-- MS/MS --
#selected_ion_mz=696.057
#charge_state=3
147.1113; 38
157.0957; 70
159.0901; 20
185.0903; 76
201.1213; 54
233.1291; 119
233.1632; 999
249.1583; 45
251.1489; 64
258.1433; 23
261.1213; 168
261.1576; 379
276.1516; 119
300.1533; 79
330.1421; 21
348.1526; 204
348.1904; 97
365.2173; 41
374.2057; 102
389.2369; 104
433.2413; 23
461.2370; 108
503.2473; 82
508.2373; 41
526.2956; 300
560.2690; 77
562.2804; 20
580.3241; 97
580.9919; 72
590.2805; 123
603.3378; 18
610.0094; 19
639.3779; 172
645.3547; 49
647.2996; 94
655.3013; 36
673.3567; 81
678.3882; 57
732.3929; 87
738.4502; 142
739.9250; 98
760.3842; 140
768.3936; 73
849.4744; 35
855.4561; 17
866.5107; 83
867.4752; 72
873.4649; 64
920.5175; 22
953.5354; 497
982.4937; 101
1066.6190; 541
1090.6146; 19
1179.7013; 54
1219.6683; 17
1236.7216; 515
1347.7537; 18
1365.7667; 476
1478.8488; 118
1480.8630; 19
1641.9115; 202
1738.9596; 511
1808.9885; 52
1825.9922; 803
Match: FISPYLEGILSQVIHLEK
Match confidence: 99%
PTMs: none
Calculated monoisotopic mass: 2085.1510 Da
Explained intensity: 84%
Backbone bonds with an ion: 16 of 17
From protein: HEAT repeat-containing protein 1 (HEATR1, Q9H583)
Position in protein: 1774-1791
Protein's organism: Homo sapiens
Precursor neutral mass: 2085.149 Da
Termini: one end was not made by the enzyme
Stretches of unproven order: F1-I2
Assignments: 147.1113 (y1); 157.0957 (SP-CO internal); 185.0903 (SP internal); 201.1213 (IS internal); 233.1291 (PY-CO internal); 233.1632 (a2); 251.1489 (IH internal); 258.1433 (y2-H2O); 261.1213 (PY internal); 261.1576 (b2); 276.1516 (y2); 300.1533 (LEG internal); 330.1421 (SPY-H2O internal); 348.1526 (SPY internal); 348.1904 (b3); 374.2057 (PYL internal); 389.2369 (y3); 461.2370 (ISPY internal); 503.2473 (PYLE internal); 526.2956 (y4); 560.2690 (PYLEG internal); 580.3241 (y15+++); 639.3779 (y5); 738.4502 (y6); 739.9250 (y13++); 866.5107 (y7); 953.5354 (y8); 1066.6190 (y9); 1179.7013 (y10); 1236.7216 (y11); 1347.7537 (y12-H2O); 1365.7667 (y12); 1478.8488 (y13); 1641.9115 (y14); 1738.9596 (y15); 1825.9922 (y16)

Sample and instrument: The sample was taken from Homo sapiens. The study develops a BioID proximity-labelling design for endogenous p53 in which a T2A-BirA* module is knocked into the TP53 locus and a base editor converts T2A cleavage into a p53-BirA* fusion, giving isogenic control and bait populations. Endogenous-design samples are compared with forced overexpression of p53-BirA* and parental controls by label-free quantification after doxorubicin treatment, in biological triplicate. The digestion used trypsin. Spectra from Q Exactive. Fragment peaks have been charge-reduced to 1+ wherever their charge could be determined.